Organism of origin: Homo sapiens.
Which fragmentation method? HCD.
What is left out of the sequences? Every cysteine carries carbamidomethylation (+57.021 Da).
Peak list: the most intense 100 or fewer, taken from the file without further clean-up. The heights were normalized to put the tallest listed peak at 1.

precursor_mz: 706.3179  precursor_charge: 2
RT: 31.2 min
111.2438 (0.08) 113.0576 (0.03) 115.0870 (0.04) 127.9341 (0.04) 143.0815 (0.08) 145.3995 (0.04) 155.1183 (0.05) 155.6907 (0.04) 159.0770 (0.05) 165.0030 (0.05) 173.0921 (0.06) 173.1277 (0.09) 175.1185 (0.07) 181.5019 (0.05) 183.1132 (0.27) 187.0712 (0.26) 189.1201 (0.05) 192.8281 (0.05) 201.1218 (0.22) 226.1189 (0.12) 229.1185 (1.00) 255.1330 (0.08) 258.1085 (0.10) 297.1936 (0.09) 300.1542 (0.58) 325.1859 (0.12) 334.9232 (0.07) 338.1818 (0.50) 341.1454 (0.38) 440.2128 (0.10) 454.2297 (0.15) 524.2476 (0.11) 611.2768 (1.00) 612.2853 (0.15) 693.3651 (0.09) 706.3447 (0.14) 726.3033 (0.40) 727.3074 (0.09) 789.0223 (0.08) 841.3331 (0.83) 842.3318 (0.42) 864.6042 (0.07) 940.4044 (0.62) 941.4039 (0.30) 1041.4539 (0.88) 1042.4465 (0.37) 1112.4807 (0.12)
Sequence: IDAATVN(+0.98)DSGEYR
Estimated confidence: 99%
Error: -3.6 ppm
Explained intensity: 76%
Protein: Low affinity immunoglobulin gamma Fc region receptor III-B (FCGR3B, O75015)
Residues: 76-88
Organism: Homo sapiens
Ions assigned: y5 611.28; b2 229.12; y9 1041.45; y7 841.33; y8 940.40; b3 300.15; y2 338.18; y7 isotope 842.33; y6 726.30; y8 isotope 941.40; internal DA 187.07; a2 201.12; b5-H2O 454.23; y5 isotope 612.29; y10 1112.48; y4 524.25; internal DAA 258.11; y6 isotope 727.31; internal AA 143.08; y1 175.12; internal AT 173.09; internal DA-CO 159.08; internal AA-CO 115.09